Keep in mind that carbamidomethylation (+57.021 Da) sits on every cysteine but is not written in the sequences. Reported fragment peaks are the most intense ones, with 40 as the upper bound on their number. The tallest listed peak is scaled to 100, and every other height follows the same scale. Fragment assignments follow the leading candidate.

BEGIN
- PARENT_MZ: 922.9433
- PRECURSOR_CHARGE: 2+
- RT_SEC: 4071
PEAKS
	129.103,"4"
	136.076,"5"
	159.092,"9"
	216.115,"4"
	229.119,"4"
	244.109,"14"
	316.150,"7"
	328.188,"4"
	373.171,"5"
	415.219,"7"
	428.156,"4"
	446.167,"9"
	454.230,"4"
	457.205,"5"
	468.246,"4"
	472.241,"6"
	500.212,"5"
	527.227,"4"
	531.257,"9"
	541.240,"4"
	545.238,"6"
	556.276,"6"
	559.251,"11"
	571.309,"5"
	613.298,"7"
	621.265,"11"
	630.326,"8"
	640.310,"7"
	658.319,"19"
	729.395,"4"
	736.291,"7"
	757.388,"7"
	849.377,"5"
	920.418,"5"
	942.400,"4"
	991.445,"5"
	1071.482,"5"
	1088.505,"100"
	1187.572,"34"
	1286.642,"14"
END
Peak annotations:
621.265  y5+
736.291  y6+
849.377  y7+
920.418  y8+
991.445  y9+
1088.505  y10+
1187.572  y11+
1286.642  y12+
244.109  b2+
446.167  b4+
559.251  b5+
658.319  b6+
757.388  b7+
129.103  y1-H2O+
373.171  y3-NH3+
1071.482  y10-NH3+
428.156  b4-H2O+
541.240  b5-H2O+
640.310  b6-H2O+
216.115  a2+
531.257  a5+
630.326  a6+
729.395  a7+
229.119  int. DL
316.150  int. SDL
328.188  int. DLV
415.219  int. SDLV
468.246  int. PAALD
159.092  imm(W)
Likeliest peptide: GWSDLVVPAALDCANEK
Certainty: 99%
Modifications: only the fixed ones | Formula: C80H125N21O27S | Precursor mass error: -2.9 ppm | Protein: Sulfhydryl oxidase (PSYICH_LOCUS12, A0A9P0CI35) | Protein positions: 93-109 | Measured neutral mass: 1843.872 Da | Order not shown by the fragments: G1-W2, S3-D4, C13-K17

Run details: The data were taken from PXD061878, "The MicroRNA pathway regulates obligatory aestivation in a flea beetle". Taxon: Psylliodes chrysocephalus. Conditions of this sample: material: whole body, adult females (pool of 4). Protein cleavage by trypsin. These are HCD spectra acquired on Q Exactive.